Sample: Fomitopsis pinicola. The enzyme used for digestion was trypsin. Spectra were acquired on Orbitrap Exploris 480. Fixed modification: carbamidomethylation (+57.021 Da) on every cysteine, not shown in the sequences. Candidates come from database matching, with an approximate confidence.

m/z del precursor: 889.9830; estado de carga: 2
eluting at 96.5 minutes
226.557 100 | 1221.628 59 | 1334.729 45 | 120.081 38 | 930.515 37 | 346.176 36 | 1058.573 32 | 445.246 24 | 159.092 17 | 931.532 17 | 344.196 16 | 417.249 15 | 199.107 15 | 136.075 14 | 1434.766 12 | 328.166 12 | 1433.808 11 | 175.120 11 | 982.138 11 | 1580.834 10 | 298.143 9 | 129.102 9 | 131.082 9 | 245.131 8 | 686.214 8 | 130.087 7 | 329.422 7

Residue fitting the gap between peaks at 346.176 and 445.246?
That is a gap of 99.070, so it matches valine (V) (residue mass 99.068).

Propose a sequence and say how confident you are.
1. TPFVIYQGAWSILQR 0.99

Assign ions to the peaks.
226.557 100 unassigned | 1221.628 59 y10 | 1334.729 45 y11 | 120.081 38 Imm-F | 930.515 37 y8 | 346.176 36 b3 | 1058.573 32 y9 | 445.246 24 b4 | 159.092 17 Imm-W | 931.532 17 unassigned | 344.196 16 internal PFV | 417.249 15 a4 | 199.107 15 b2 | 136.075 14 Imm-Y | 1434.766 12 unassigned | 328.166 12 b3-H2O | 1433.808 11 y12 | 175.120 11 y1 | 982.138 11 unassigned | 1580.834 10 y13 | 298.143 9 unassigned | 129.102 9 unassigned | 131.082 9 unassigned | 245.131 8 unassigned | 686.214 8 unassigned | 130.087 7 unassigned | 329.422 7 unassigned

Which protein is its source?
Arylalcohol dehydrogenase (DAEQUDRAFT_680319, A0A165KRF3, Daedalea quercina), residues 195 to 209; the same sequence is also encoded elsewhere (other genes: 1).